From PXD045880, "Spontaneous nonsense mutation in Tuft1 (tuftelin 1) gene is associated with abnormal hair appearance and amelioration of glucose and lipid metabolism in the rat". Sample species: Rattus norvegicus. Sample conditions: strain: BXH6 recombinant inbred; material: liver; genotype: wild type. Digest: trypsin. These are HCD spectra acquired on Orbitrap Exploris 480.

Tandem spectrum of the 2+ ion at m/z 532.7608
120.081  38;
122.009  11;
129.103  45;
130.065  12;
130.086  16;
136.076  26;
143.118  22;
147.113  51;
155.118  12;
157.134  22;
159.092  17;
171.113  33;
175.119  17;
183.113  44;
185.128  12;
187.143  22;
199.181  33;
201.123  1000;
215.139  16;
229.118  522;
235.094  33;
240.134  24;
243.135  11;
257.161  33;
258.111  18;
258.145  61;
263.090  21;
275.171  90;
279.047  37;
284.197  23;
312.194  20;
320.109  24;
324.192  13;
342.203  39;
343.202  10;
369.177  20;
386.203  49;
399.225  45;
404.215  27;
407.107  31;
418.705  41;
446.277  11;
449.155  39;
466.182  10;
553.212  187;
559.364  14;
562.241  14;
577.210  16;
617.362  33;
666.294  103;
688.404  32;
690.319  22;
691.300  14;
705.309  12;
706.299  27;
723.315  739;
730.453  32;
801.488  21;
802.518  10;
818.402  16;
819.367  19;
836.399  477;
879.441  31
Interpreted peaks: 129.103 (y1-H2O); 130.086 (y1-NH3); 143.118 (int(LG-CO)); 147.113 (y1); 171.113 (int(LG)); 201.123 (a2); 229.118 (b2); 235.094 (int(LC[+45.9877]-CO)); 257.161 (y2-H2O); 258.111 (int(EQ)); 258.145 (y2-NH3); 263.090 (int(LC[+45.9877])); 275.171 (y2); 279.047 (int(C[+45.9877]E)); 284.197 (int(LLG)); 320.109 (int(GLC[+45.9877])); 324.192 (b3-H2O); 342.203 (b3); 386.203 (y3-H2O); 399.225 (b4); 404.215 (y3); 407.107 (int(C[+45.9877]EQ)); 418.705 (y7²⁺); 449.155 (int(GLC[+45.9877]E)); 553.212 (y4); 666.294 (y5); 705.309 (y6-H2O); 706.299 (y6-NH3); 723.315 (y6); 819.367 (y7-NH3); 836.399 (y7)
Best match: DLLGLC[+45.9877]EQK, probability 99%
Mods: methylthio (MMTS) blocking on C6 | Formula: C44H77N11O15S2 | Monoisotopic mass: 1063.5042 Da | Precursor mass error: +2.7 ppm | Backbone bonds with an ion: 7 of 8 | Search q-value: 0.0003 | Order not fixed by the main ion series: D1-L2